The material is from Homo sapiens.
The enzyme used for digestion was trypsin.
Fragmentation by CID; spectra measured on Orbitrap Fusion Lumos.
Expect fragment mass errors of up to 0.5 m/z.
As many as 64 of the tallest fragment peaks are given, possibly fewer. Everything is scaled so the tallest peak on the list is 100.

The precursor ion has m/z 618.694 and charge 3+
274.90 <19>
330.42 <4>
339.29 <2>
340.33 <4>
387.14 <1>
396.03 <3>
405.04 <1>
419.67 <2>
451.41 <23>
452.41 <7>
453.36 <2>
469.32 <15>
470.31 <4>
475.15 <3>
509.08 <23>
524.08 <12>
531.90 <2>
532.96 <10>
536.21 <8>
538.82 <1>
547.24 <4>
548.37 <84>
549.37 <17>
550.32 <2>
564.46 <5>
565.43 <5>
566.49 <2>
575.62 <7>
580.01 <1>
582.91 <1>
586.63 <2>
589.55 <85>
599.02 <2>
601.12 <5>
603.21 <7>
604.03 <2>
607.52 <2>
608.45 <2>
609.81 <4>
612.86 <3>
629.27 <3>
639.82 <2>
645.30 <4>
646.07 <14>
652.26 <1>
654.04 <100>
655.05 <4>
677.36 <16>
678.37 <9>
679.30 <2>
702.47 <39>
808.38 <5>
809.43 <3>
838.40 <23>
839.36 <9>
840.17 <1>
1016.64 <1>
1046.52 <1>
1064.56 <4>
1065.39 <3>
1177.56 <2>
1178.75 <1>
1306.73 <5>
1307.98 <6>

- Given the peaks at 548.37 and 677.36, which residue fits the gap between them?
  The gap is 128.99, which matches glutamate (E), residue mass 129.04.

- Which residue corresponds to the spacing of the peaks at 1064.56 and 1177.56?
  Observed difference: 113.00. Matching residue: leucine or isoleucine (L/I). Residue mass: 113.08.

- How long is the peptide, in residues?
  Residue count: 10.

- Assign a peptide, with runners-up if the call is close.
  (tmtpro)-IFLC(cam)PEIEPK(tmtpro) (confidence 99%)

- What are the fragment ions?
  - y2++, 274.90
- y4++, 396.03
- y1, 451.41
- y1 iso1, 452.41
- y6++, 509.08
- b6-H2O++, 524.08
- b6++, 532.96
- b2-H2O, 547.24
- y2, 548.37
- y2 iso1, 549.37
- b7++, 589.55
- parent-H2O+++, 612.86
- b8++, 654.04
- y3, 677.36
- b9++, 702.47
- b4, 838.40
- b4 iso1, 839.36
- y6, 1016.64
- b6, 1064.56
- b6 iso1, 1065.39
- b7, 1177.56
- b7 iso1, 1178.75
- b8, 1306.73

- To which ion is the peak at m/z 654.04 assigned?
  The signal at m/z 654.04 is annotated b8++: the first 8 residues (IFLCPEIE), charge 2+.

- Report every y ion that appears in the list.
  y1, y2, y3, y4 and y6.

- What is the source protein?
  SWI/SNF complex subunit SMARCC2 (SMARCC2, Q8TAQ2), residues 142 to 151.